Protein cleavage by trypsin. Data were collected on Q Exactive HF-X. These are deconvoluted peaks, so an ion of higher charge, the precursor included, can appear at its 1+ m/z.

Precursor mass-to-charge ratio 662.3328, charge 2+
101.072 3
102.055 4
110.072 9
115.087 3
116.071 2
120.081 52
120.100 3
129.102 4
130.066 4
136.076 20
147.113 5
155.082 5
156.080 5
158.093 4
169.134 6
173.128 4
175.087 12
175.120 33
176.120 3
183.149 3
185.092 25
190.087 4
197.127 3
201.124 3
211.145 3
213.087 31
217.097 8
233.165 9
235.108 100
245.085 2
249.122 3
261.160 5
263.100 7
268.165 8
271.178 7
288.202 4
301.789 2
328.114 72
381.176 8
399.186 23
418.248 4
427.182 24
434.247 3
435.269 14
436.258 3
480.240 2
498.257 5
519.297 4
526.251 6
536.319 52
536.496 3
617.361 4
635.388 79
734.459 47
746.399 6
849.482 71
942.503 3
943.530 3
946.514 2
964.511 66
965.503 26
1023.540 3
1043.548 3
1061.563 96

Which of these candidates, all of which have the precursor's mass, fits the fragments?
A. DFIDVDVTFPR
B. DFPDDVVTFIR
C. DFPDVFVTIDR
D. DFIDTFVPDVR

B, peptide DFPDDVVTFIR. Ion types: b and y; matched: 3 for A, 10 for B, 5 for C and 3 for D.

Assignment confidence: 0.99
Peak annotations: y1 = 175.12, y2 = 288.20, y3 = 435.27, y4 = 536.32, y5 = 635.39, y6 = 734.46, y7 = 849.48, y8 = 964.51, y9 = 1061.56, b2 = 263.10, y1-17 = 158.09, y2-17 = 271.18, y3-17 = 418.25, y4-17 = 519.30, y9-18 = 1043.55, a2 = 235.11, internal VT-28 = 173.13, internal PD-28 = 185.09, internal VT = 201.12, internal PD = 213.09, internal FI-28 = 233.17, internal TF = 249.12, internal FI = 261.16, internal PDD = 328.11, internal PDDV = 427.18, internal PDDVV = 526.25, F immonium = 120.08